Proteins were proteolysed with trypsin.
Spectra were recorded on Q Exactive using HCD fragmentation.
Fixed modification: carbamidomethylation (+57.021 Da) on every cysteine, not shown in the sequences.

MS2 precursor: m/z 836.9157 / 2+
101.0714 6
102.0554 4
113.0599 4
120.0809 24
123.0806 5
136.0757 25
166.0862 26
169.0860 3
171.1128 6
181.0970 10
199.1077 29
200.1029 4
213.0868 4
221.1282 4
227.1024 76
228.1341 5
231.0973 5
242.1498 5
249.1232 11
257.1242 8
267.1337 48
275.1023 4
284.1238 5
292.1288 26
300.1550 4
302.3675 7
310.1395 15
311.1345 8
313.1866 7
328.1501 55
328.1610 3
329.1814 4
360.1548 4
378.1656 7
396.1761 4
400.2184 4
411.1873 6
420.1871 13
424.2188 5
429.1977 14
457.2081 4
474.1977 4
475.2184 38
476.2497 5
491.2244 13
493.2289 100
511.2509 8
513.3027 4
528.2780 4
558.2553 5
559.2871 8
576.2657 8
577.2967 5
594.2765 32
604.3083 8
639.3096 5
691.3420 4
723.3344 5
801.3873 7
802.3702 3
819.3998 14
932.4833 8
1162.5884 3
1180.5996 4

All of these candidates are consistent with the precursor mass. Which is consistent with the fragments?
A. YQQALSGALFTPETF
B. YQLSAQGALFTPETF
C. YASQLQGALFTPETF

The answer is A, YQQALSGALFTPETF. Matched b and y ion counts: 13 for A, 10 for B and 9 for C.

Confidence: firm
Ions assigned: 101.0714 = imm Q, 102.0554 = imm E, 120.0809 = imm F, 136.0757 = imm Y, 166.0862 = y1, 171.1128 = int(TP-CO), 181.0970 = int(TP-H2O), 199.1077 = int(TP), 200.1029 = int(QA), 213.0868 = int(ET-H2O), 227.1024 = int(PE), 231.0973 = int(ET), 242.1498 = int(GAL), 249.1232 = y2-H2O, 257.1242 = int(QQ), 267.1337 = y2, 275.1023 = b2-NH3, 292.1288 = b2, 310.1395 = int(TPE-H2O), 313.1866 = int(QAL), 328.1501 = int(TPE), 328.1610 = int(QQA), 329.1814 = int(ALSG), 378.1656 = y3-H2O, 396.1761 = y3, 400.2184 = int(QALS), 420.1871 = b3, 429.1977 = int(TPET), 474.1977 = b4-NH3, 475.2184 = y4-H2O, 491.2244 = b4, 493.2289 = y4, 576.2657 = y5-H2O, 594.2765 = y5, 604.3083 = b5, 691.3420 = b6, 723.3344 = y6-H2O, 801.3873 = b8-H2O, 802.3702 = b8-NH3, 819.3998 = b8, 932.4833 = b9, 1162.5884 = b11-H2O, 1180.5996 = b11